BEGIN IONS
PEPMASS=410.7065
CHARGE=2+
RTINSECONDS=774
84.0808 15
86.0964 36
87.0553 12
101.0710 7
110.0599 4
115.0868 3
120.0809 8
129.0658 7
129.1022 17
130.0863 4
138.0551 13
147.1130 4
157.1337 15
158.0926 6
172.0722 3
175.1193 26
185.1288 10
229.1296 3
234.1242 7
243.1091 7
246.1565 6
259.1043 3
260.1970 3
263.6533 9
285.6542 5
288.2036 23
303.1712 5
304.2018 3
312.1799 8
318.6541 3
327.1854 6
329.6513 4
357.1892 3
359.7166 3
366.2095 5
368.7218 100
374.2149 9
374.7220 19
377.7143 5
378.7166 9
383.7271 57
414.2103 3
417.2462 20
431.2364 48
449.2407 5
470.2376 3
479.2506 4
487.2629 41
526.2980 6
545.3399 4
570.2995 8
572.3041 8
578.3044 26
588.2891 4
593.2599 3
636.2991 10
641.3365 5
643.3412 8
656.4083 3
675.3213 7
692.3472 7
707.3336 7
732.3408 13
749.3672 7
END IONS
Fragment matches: {"175.1193": "y1 +R", "246.1565": "y2 +A", "374.2149": "y3 +Q", "431.2364": "y4 +G", "578.3044": "y5 +F", "692.3472": "y6 +N", "749.3672": "y7 +G", "129.0658": "b2 +AG", "243.1091": "b3 +N", "158.0926": "y1-NH3", "229.1296": "y2-NH3", "357.1892": "y3-NH3", "414.2103": "y4-NH3", "675.3213": "y6-NH3", "732.3408": "y7-NH3", "101.0710": "a2", "87.0553": "immonium N", "120.0809": "immonium F"}
Rank 1: AGNFGQAR
Match confidence: very strong, 99%
Elemental formula: C34H53N13O11
Mass error: -0.4 ppm
Backbone bonds with an ion: 7 of 7
From protein: Chlorophyll a-b binding protein, chloroplastic (KIW84_020096, A0A9D4Y8R9)
Protein positions: 27-34
Species: Pisum sativum
Observed mass: 819.398 Da
Residues the ladder does not order: none

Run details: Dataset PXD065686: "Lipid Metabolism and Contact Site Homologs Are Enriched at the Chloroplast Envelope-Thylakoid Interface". Species of origin: Lathyrus oleraceus. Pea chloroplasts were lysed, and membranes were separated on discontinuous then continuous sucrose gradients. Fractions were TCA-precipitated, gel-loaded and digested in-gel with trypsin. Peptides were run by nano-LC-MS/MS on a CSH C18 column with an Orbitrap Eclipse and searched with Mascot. Sample details: material: chloroplast membrane fraction; extract: sucrose gradient membrane fraction, in-gel tryptic digest. Proteins were proteolysed with trypsin. MS used: Orbitrap Eclipse.